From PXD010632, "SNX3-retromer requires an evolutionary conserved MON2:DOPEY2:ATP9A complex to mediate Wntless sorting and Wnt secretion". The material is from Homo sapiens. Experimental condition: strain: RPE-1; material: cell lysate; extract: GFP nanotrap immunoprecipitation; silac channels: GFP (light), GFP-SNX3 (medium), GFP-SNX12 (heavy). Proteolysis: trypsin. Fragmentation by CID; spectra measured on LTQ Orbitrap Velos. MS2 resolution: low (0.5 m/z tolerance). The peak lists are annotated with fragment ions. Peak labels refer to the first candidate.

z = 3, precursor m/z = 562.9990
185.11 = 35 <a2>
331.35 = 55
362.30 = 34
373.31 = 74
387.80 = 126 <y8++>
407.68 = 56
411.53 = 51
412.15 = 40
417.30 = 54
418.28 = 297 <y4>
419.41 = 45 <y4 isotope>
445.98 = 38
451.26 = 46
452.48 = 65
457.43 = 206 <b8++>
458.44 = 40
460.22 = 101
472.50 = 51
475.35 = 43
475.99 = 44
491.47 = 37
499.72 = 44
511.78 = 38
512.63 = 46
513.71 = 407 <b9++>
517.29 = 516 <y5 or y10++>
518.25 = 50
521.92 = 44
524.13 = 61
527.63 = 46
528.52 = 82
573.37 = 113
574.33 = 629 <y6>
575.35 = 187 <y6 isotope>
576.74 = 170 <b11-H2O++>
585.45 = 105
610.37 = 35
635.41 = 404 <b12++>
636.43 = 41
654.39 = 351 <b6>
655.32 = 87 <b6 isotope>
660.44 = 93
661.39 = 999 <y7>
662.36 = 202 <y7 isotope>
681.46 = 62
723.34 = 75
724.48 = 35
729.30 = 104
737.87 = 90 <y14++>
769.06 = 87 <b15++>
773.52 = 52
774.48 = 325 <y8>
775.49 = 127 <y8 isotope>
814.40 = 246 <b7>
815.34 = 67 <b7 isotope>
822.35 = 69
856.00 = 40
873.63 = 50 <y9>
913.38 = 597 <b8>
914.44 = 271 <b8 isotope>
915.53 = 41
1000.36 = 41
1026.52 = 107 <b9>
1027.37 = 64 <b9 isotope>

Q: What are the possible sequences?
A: VLQEALC(+57.02)VISGVPGLK(+4.03) (almost certain, 99%)

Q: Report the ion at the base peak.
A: m/z 661.39 represents y7, namely the last 7 residues (SGVPGLK), charge 1+.

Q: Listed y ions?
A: y4, y6, y7, y8, y9 and y14.

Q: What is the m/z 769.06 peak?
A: That's b15++ at m/z 769.06, in other words the first 15 residues (VLQEALCVISGVPGL), charge 2+.